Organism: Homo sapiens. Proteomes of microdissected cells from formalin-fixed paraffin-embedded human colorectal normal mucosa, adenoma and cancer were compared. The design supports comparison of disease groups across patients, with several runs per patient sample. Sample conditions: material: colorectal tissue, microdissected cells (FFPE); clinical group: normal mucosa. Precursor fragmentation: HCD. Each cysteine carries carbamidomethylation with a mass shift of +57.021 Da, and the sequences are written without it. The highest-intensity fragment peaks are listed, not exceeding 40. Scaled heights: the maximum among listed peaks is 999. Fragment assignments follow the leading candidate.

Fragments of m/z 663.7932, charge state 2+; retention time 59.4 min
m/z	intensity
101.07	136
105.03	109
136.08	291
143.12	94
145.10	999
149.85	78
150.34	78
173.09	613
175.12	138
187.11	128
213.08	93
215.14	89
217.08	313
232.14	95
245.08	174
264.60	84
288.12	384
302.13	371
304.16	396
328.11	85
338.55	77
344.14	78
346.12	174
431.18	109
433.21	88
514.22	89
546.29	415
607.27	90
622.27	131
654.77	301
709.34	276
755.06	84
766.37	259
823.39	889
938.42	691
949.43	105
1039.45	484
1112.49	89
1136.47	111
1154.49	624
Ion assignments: 175.12 = y(1), 304.16 = y(2), 433.21 = y(3), 546.29 = y(4), 709.34 = y(5), 766.37 = y(6), 823.39 = y(7), 938.42 = y(8), 1154.49 = y(10), 173.09 = b(2), 288.12 = b(3), 1136.47 = y(10)-H2O, 145.10 = a(2), 217.08 = int. DT, 136.08 = immonium Y
Candidate peptides:
1. TADTDGGYIEER (0.99)
Formula: C54H83N15O24; Monoisotopic mass: 1325.5735 Da; Intensity explained: 65%; Cleavages seen: 10 of 11; From protein: Protein disulfide-isomerase TMX3 (TMX3, Q96JJ7); Residues: 398-409; Protein's organism: Homo sapiens; Observed mass: 1325.572 Da